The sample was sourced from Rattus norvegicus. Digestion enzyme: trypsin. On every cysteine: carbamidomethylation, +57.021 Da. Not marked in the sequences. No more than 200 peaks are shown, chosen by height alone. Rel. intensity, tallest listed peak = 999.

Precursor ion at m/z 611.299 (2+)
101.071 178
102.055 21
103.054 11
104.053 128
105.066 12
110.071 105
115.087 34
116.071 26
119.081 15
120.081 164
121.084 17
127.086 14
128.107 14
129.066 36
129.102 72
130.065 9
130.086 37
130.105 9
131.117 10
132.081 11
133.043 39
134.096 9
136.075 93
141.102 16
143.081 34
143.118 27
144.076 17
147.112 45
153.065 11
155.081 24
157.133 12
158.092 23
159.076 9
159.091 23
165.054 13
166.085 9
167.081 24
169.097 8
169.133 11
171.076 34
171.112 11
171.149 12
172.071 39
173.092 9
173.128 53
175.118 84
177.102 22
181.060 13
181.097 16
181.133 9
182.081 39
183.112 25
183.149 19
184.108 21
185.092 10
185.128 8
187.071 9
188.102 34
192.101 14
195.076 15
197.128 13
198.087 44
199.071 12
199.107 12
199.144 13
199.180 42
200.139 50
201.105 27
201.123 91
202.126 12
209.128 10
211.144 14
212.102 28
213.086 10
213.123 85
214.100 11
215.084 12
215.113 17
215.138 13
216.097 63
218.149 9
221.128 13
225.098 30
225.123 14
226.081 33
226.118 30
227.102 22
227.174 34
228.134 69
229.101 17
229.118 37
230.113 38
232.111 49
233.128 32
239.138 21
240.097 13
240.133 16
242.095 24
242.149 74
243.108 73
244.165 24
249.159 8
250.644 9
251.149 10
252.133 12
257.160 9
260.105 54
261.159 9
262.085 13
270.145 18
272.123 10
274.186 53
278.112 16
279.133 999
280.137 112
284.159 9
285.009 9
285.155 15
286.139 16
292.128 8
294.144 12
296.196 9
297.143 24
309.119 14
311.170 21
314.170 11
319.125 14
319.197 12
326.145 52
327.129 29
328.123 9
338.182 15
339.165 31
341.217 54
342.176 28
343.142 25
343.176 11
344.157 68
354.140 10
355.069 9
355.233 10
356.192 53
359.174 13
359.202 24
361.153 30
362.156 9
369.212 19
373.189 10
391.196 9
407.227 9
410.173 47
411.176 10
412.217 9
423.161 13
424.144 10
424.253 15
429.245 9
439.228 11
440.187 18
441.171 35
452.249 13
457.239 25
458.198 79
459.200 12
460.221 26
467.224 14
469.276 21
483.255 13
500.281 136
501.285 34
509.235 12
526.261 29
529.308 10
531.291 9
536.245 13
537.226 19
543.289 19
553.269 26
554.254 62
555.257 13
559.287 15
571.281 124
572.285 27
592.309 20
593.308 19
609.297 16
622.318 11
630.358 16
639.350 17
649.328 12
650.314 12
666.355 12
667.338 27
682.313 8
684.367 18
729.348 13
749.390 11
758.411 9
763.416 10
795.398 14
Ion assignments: 279.13 -> y2+, 101.07 -> immonium Q, 104.05 -> immonium M, 571.28 -> b5+, 280.14 -> y2+ M+1, 136.08 -> immonium Y, 458.20 -> b4+, 344.16 -> b3+, 216.10 -> b2+, 554.25 -> b5-NH3+, 341.22 -> NLI internal, 356.19 -> QNL internal, 326.15 -> b3-H2O+, 410.17 -> y3+, 198.09 -> b2-H2O+, 182.08 -> y1+, 441.17 -> b4-NH3+, 188.10 -> a2+, 327.13 -> b3-NH3+, 667.34 -> b6-NH3+, 572.29 -> b5+ M+1, 553.27 -> b5-H2O+, 457.24 -> TQNL internal, 469.28 -> QNLI internal, 543.29 -> a5+, 684.37 -> b6+, 440.19 -> b4-H2O+, 795.40 -> b7-NH3+, 555.26 -> b5-NH3+ M+1, 199.07 -> b2-NH3+, 459.20 -> b4+ M+1, 666.36 -> b6-H2O+, 355.23 -> LIQ internal, 373.19 -> IQM internal, 411.18 -> y3+ M+1
Candidate peptides:
1. NTQNLIQMPY: fairly confident
2. NTQNLLQMPY: doubtful
These differ only by I and L, which have the same mass.
Mods: none | Formula: C53H84N14O17S | Intensity explained: 41% | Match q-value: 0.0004 | Neutral mass: 1220.583 Da | Stretches of unproven order: N1-T2